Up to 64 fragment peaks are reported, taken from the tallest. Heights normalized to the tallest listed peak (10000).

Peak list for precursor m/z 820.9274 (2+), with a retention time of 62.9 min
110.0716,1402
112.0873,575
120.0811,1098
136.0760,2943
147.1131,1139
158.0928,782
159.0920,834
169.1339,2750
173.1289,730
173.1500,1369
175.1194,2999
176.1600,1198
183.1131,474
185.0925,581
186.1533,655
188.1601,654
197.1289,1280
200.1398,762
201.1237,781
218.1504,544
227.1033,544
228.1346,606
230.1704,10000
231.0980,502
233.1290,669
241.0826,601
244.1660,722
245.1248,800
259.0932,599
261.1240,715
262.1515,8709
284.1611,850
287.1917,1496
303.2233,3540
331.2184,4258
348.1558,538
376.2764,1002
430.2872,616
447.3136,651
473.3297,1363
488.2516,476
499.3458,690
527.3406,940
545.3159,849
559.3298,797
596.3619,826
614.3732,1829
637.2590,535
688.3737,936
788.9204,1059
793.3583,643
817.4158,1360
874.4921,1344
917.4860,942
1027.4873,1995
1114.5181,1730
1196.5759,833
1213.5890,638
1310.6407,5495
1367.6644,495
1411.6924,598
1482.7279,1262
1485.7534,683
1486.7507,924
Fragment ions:
112.09	immonium R-NH3
136.08	immonium Y
158.09	y1-NH3
169.13	int PV-CO
175.12	y1
185.09	int SP
197.13	int PV
200.14	int LN-CO
228.13	int LN
230.17	whole tag
233.13	int PY-CO
245.12	y2-NH3
261.12	int PY
262.15	y2
284.16	int PVS
303.22	a1
331.22	b1
348.16	int SPY
488.25	int PYLN
499.35	a3
527.34	b3
596.36	b4-H2O
614.37	b4
637.26	y5-NH3
874.49	b6
1027.49	y8
1114.52	y9
1213.59	y10
1310.64	y11
Matches:
1) (+229.16)-TPVSPYLNYDSR [99%]
Matched intensity: 66%
Protein match: SD19278p (Tim23, Q8MRW1)
Protein positions: 36-47
Taxon: Drosophila melanogaster
Measured neutral mass: 1639.840 Da

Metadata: Taxonomy: Drosophila melanogaster. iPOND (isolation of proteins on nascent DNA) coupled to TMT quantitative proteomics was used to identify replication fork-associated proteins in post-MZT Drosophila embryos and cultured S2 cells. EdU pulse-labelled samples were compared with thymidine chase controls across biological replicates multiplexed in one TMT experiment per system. The sample: extract: iPOND streptavidin pull-down of EdU-labelled nascent chromatin; multiplexed conditions: EdU pulse and thymidine chase replicates. Digest: trypsin. Fragmentation technique: HCD.